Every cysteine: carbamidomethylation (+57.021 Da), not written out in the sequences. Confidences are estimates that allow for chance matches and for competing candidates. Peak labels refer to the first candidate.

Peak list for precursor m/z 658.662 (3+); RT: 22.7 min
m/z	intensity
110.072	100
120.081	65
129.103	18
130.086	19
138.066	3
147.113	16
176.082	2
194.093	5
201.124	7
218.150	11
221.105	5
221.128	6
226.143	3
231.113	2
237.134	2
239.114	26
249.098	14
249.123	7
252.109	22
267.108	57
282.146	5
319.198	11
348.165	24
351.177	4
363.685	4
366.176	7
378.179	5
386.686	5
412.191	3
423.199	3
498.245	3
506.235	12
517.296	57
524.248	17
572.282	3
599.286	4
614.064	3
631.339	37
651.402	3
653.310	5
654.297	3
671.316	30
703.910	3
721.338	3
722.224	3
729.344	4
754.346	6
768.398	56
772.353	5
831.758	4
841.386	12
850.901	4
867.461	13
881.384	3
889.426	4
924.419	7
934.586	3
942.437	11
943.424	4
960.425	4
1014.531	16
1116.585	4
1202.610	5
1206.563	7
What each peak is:
110.072 H immonium
120.081 F immonium
129.103 y1-H2O
130.086 y1-NH3
147.113 y1
201.124 y2-NH3
218.150 y2
221.128 int. TF-CO
231.113 int. TF-H2O
237.134 int. VH
239.114 a2
249.098 b2-H2O
249.123 int. TF
252.109 int. HN
267.108 b2
319.198 y3
348.165 b3-H2O
351.177 int. VHN
366.176 b3
386.686 b7 2+
423.199 b4
498.245 int. FVHN
506.235 b5-H2O
517.296 y5
524.248 b5
631.339 y6
653.310 b6-H2O
671.316 b6
729.344 b13 2+
754.346 b7-H2O
768.398 y7
772.353 b7
841.386 b8-H2O
867.461 y8
942.437 b9-H2O
960.425 b9
1014.531 y9
1202.610 y11
1206.563 b11
Peptide call: HEVGTFTSTFVHNPTTAK [99%]
PTMs: none; Bond coverage: 14 of 17; Neutral mass: 1972.964 Da; Order not fixed by the main ion series: H1-E2, S8-T9, P14-T15

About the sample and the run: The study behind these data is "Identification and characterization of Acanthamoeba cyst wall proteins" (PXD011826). Organism(s): Acanthamoeba castellanii str. Neff. Cysts bead-beaten, cyst walls purified on Percoll gradient and membrane filtration, reduced, alkylated, trypsin or chymotrypsin digestion; C18 nanoUPLC, 2-40% ACN gradient 40 or 90 min, Q Exactive or Q Exactive HF, data-dependent. Conditions of this sample: strain: Neff; material: purified mature cyst walls. The peptides result from digestion with trypsin.